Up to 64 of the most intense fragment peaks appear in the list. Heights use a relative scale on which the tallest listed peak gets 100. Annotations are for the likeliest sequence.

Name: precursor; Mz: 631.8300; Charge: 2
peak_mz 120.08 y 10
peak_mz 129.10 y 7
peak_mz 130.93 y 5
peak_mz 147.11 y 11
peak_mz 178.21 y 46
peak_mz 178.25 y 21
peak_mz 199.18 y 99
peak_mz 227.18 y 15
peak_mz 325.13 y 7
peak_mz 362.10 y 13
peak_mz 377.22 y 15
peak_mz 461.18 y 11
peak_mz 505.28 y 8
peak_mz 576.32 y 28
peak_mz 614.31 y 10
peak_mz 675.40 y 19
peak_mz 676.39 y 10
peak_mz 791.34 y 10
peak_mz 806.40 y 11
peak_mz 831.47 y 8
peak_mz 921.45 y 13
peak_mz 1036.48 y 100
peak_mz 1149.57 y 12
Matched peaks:
| m/z | ion |
|---|---|
| 1036.48 | y9 |
| 199.18 | a2 |
| 576.32 | y5 |
| 675.40 | y6 |
| 377.22 | y3 |
| 227.18 | b2 |
| 362.10 | int(DDM) |
| 921.45 | y8 |
| 1149.57 | y10 |
| 147.11 | y1 |
| 505.28 | y4 |
| 129.10 | y1-H2O |
Match: LIDDMVAQMVK [99%]
Error: +3.5 ppm
Source protein: Uncharacterized protein (I4F81_010187, A0ACC3CBW6)
Observed mass: 1261.645 Da

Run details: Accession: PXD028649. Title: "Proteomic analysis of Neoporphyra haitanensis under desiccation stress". The sample under study is from Pyropia haitanensis. Digestion enzyme: trypsin. Measured on Orbitrap Fusion Lumos (HCD).